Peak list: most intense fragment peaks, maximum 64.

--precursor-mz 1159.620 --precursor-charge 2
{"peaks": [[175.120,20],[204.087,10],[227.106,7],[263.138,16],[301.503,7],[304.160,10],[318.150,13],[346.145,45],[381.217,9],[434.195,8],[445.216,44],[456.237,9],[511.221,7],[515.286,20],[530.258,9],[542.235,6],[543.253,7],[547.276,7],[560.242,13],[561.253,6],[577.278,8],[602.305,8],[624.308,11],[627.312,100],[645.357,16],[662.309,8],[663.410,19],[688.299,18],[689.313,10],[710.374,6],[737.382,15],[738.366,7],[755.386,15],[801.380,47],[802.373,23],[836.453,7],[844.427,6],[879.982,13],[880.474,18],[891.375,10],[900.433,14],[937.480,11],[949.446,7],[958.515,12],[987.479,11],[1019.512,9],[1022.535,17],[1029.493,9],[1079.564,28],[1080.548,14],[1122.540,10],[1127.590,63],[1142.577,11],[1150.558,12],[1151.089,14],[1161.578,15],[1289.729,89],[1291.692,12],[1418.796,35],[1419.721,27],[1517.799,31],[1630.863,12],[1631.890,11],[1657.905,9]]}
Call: (fo)-M(ox)GLVDQLVEPLGPGLKPPEER
Match probability: 90%
Alternative assignments: none in contention
PTMs: formylation on the N-terminus and oxidation on M1
Molecular formula: C102H168N26O33S
Bond coverage: 12 of 20
Protein: Trifunctional enzyme subunit alpha, mitochondrial (HADHA, P40939)
Protein positions: 215-235
Measured neutral mass: 2317.225 Da
Explained peaks:
| m/z | ion |
|---|---|
| 627.31 | y5 |
| 1289.73 | y12 |
| 801.38 | b7 |
| 346.15 | b3 |
| 445.22 | b4 |
| 1079.56 | y10 |
| 175.12 | y1 |
| 688.30 | b6 |
| 645.36 | y12++ |
| 737.38 | y6-H2O |
| 1151.09 | parent-NH3++ |
| 900.43 | b8 |
| 318.15 | a3 |
| 879.98 | y16++ |
| 560.24 | b5 |
| 304.16 | y2 |
| 530.26 | y4 |
| 1029.49 | b9 |
| 381.22 | b4-CH4SO |
| 836.45 | b8-CH4SO |
| 738.37 | y6-NH3 |
| 542.24 | b5-H2O |

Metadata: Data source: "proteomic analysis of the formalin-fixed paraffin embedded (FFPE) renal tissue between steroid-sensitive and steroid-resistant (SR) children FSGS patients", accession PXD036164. Material from Homo sapiens was analysed. Recorded for this sample: material: kidney biopsy, formalin-fixed paraffin-embedded; clinical group: focal segmental glomerulosclerosis (children). Proteolysis: trypsin. Fragmentation was carried out by HCD, with Q Exactive HF as the instrument.